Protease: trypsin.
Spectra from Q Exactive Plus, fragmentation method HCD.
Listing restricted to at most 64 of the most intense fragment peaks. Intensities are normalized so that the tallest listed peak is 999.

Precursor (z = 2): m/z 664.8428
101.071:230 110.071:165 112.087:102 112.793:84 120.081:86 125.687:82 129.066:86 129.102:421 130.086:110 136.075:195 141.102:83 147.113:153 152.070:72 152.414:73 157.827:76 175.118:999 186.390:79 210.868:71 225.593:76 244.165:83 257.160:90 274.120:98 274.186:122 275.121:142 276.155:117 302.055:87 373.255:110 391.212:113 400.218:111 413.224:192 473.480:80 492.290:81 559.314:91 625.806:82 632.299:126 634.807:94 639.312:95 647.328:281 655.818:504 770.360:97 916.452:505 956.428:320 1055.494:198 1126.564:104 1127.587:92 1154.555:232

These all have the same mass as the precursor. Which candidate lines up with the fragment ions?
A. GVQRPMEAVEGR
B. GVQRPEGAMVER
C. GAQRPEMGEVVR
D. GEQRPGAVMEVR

Best fit: C
Matched b and y ions: 2 for A, 2 for B, 12 for C and 4 for D.

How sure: confident
Interpreted peaks:
* 175.118 = y1
* 274.186 = y2
* 373.255 = y3
* 559.314 = y5
* 916.452 = y8
* 129.066 = b2
* 413.224 = b4
* 639.312 = b6
* 770.360 = b7
* 956.428 = b9
* 1055.494 = b10
* 1154.555 = b11
* 257.160 = y2-NH3
* 101.071 = a2
* 1126.564 = a11
* 112.087 = Imm-R-NH3